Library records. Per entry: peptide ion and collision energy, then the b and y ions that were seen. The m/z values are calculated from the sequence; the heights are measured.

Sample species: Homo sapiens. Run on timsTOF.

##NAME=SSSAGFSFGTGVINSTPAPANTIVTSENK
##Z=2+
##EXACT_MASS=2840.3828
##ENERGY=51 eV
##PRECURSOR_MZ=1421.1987
#Ion m/z	I (%)	Ion
390.162	34	b5
578.278	78	y5
624.262	96	b7
677.346	77	y6
929.400	100	b10
1005.521	43	y9
1173.611	82	y11
1198.574	76	b13
1341.701	96	y13
1500.697	50	b16
1643.823	64	y16

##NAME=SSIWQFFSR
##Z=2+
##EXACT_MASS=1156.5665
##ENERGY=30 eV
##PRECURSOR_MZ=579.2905
#Ion m/z	I (%)	Ion
262.151	31	y2
409.219	30	y3
474.235	16	b4
556.288	53	y4
602.293	38	b5
684.346	90	y5
749.362	19	b6
870.426	100	y6
983.462	23	b8
983.510	12	y7

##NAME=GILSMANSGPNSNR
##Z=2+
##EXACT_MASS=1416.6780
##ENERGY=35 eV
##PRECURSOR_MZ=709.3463
#Ion m/z	I (%)	Ion
284.197	21	b3
371.229	20	b4
376.194	47	y3
490.237	14	y4
502.269	34	b5
573.307	30	b6
587.290	25	y5
644.311	100	y6
687.349	20	b7
731.343	16	y7
774.381	21	b8
845.386	30	y8
916.423	51	y9
1047.464	21	y10
1129.531	11	b12
1134.496	50	y11
1247.580	18	y12

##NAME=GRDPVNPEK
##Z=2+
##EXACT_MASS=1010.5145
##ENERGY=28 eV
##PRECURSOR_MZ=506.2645
#Ion m/z	I (%)	Ion
329.157	45	b3
373.208	100	y3
426.210	90	b4
487.251	22	y4
525.278	53	b5
639.321	65	b6
683.372	35	y6
736.374	53	b7
798.399	38	y7
865.416	27	b8

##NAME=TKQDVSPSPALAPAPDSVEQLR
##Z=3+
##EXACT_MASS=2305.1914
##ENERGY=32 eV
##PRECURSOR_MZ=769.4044
#Ion m/z	I (%)	Ion
472.246	100	y8^2
506.259	24	b10^2
556.291	43	y10^2
562.801	51	b11^2
572.304	33	b5
591.809	48	y11^2
598.320	64	b12^2
648.351	42	y12^2
682.364	73	b14^2
683.870	25	y13^2
731.405	24	y6
732.396	23	y14^2
843.421	18	b8
940.473	60	b9
943.484	15	y8
1011.511	39	b10
1014.521	32	y9
1111.574	48	y10
1195.632	20	b12

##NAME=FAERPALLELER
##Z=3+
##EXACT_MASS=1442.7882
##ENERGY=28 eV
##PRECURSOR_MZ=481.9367
#Ion m/z	I (%)	Ion
304.162	29	y2
336.677	44	b6^2
393.219	57	b7^2
417.246	100	y3
449.761	27	b8^2
504.257	14	b4
546.288	39	y4
548.827	60	y9^2
601.309	27	b5
613.349	60	y10^2
648.867	94	y11^2
659.372	33	y5
672.346	27	b6
772.456	16	y6
785.430	49	b7
843.493	10	y7
898.515	16	b8
940.546	39	y8
1027.557	13	b9

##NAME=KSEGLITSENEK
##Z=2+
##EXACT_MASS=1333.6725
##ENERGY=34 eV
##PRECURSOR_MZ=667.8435
#Ion m/z	I (%)	Ion
276.155	31	y2
345.177	46	b3
390.198	45	y3
402.198	44	b4
515.282	84	b5
606.273	63	y5
628.366	40	b6
707.321	100	y6
729.414	50	b7
816.446	74	b8
820.405	75	y7
933.489	54	y8
945.489	66	b9
990.510	28	y9
1059.532	98	b10
1119.553	41	y10
1188.574	36	b11
1206.585	60	y11

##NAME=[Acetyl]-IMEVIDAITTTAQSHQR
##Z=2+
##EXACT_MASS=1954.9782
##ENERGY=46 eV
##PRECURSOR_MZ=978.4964
#Ion m/z	I (%)	Ion
287.142	81	b2
303.178	100	y2
416.185	97	b3
440.236	47	y3
515.253	79	b4
527.268	64	y4
628.337	60	b5
655.327	50	y5
726.364	72	y6
743.364	39	b6
814.401	45	b7
827.412	30	y7
927.486	37	b8
928.460	39	y8
1028.533	29	b9
1029.507	55	y9
1142.591	74	y10
1213.628	19	y11
1328.655	28	y12
1441.739	26	y13
1540.808	57	y14

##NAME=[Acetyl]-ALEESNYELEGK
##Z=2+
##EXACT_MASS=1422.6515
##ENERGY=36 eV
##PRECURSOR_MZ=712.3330
#Ion m/z	I (%)	Ion
204.134	71	y2
227.139	30	b2
333.177	73	y3
356.182	48	b3
446.261	100	y4
485.224	50	b4
572.256	41	b5
575.304	34	y5
686.299	38	b6
738.367	36	y6
849.362	31	b7
852.410	69	y7
939.442	69	y8
978.405	43	b8
1068.484	29	y9
1091.489	55	b9
1197.527	57	y10
1310.611	24	y11

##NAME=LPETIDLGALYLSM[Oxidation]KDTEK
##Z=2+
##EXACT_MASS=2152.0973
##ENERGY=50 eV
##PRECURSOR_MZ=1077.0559
#Ion m/z	I (%)	Ion
441.234	72	b4
554.318	100	b5
669.345	62	b6
767.360	75	y6
782.429	37	b7
839.451	26	b8
967.477	55	y8
1023.572	35	b10
1130.540	30	y9
1186.635	36	b11
1243.624	46	y10
1371.682	82	y12

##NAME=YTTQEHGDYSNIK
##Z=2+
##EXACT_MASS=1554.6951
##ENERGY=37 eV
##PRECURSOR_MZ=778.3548
#Ion m/z	I (%)	Ion
494.225	100	b4
623.267	40	b5
624.335	58	y5
739.362	100	y6
760.326	79	b6
796.384	65	y7
932.374	51	b8
933.442	43	y8
1062.485	77	y9
1095.438	41	b9
1291.591	42	y11
1296.513	66	b11

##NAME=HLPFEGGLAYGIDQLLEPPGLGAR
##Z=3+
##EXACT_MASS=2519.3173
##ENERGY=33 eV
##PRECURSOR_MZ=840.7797
#Ion m/z	I (%)	Ion
285.672	29	y6^2
303.178	11	y3
334.198	29	y7^2
473.283	20	y5
495.271	6	b4
543.274	17	b10^2
570.336	12	y6
571.785	27	b11^2
624.314	19	b5
628.327	46	b12^2
667.389	100	y7
685.841	7	b13^2
738.357	8	b7
749.870	31	b14^2
796.431	23	y8
806.412	19	b15^2
851.441	6	b8
862.954	12	b16^2
909.515	17	y9
922.478	19	b9
927.475	21	b17^2
1022.599	11	y10
1085.542	11	b10
1135.594	10	y22^2
1142.563	9	b11
1150.658	10	y11
1255.647	6	b12
1265.685	8	y12
1370.674	6	b13
1498.733	6	b14
1611.817	6	b15

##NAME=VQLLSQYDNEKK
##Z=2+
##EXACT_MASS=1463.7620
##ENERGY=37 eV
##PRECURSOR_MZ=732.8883
#Ion m/z	I (%)	Ion
228.134	43	b2
275.208	59	y2
341.218	100	b3
404.250	24	y3
454.302	41	b4
518.293	12	y4
633.320	55	y5
669.393	26	b6
796.384	51	y6
924.442	18	y7
1011.474	41	y8
1061.526	25	b9
1124.558	64	y9
1237.642	31	y10